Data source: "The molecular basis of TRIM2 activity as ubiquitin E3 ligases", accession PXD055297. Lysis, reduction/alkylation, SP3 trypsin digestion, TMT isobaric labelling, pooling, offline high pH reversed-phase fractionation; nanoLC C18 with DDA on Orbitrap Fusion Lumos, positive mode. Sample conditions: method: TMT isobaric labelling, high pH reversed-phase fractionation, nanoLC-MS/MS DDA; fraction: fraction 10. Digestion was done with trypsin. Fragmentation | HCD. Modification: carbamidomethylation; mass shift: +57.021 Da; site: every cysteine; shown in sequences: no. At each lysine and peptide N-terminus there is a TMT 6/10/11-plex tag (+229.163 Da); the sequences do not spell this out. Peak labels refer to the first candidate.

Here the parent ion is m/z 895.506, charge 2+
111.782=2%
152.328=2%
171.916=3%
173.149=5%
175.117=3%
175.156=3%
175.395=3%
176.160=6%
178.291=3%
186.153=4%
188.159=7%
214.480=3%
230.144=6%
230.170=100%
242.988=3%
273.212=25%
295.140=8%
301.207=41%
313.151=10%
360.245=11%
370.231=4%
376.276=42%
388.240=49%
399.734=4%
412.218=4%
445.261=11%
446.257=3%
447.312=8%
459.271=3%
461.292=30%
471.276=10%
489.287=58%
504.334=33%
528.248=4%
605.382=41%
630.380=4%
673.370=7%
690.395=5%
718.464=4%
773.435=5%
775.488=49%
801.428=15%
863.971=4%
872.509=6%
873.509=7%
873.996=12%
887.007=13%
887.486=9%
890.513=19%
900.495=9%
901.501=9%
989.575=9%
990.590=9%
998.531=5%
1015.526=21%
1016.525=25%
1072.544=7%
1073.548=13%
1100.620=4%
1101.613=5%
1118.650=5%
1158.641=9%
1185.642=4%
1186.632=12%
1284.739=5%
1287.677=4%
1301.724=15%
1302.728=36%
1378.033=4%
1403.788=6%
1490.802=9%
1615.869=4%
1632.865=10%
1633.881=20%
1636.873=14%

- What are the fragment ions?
  376.28: y1; 447.31: y2; 504.33: y3; 605.38: y4; 718.46: y5; 775.49: y6; 890.51: y7; 989.58: y8; 1301.72: y11; 301.21: b1; 388.24: b2; 489.29: b3; 673.37: b5; 801.43: b6; 900.50: b7; 1015.53: b8; 1072.54: b9; 872.51: y7-H2O; 1100.62: y9-NH3; 370.23: b2-H2O; 471.28: b3-H2O; 273.21: a1; 360.25: a2; 461.29: a3; 773.44: a6; 295.14: internal-PSQ-H2O; 313.15: internal-PSQ; 412.22: internal-PSQV; 230.17: whole tag; 873.51: y7-H2O isotope; 901.50: b7 isotope; 1016.53: b8 isotope

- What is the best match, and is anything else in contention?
  ASTPSQVN[Deamidated]GITGAK
Confidence: 99%

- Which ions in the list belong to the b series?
  b1, b2, b3, b5, b6, b7, b8 and b9.

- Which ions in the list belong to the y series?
  y1, y2, y3, y4, y5, y6, y7, y8 and y11.

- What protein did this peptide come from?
  Myb-binding protein 1A (Mybbp1a, Q7TPV4, Mus musculus), residues 1230 to 1243.